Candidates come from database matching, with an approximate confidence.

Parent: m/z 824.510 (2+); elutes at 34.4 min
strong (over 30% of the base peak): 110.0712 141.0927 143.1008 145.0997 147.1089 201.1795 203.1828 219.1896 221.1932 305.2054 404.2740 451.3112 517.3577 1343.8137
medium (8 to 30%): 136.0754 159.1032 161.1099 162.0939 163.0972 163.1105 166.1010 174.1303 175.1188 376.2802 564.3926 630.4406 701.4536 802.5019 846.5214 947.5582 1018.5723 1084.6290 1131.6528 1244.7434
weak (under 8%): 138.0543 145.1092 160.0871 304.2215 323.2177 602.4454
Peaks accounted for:
y1 +K[+304.2054]: 451.3112
y2 +L: 564.3926
y3 +H: 701.4536
y4 +T: 802.5019
y6 +SE: 1018.5723
y7 +I: 1131.6528
y8 +L: 1244.7434
b1 +[+304.2054]-V: 404.2740
b2 +L: 517.3577
b3 +I: 630.4406
b5 +SE: 846.5214
b6 +T: 947.5582
b7 +H: 1084.6290
a1: 376.2802
a3: 602.4454
Imm-H: 110.0712
Matches:
* [+304.2054]-VLISETHLK[+304.2054], 99%
Formula: C61[13C]14H130N18[15N]2O20
Theoretical neutral mass: 1647.0181 Da
Bond coverage: 7 of 8
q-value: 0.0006
Stretches of unproven order: S4-E5

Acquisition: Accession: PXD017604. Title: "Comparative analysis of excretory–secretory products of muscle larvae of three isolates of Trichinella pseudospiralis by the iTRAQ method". Derived from Trichinella pseudospiralis. Sample details: material: excretory-secretory products of muscle larvae; time: muscle larva stage; isolates mixed: USA, Australia, Russia (2 channels each). Proteins were proteolysed with trypsin. Acquisition was done on Q Exactive.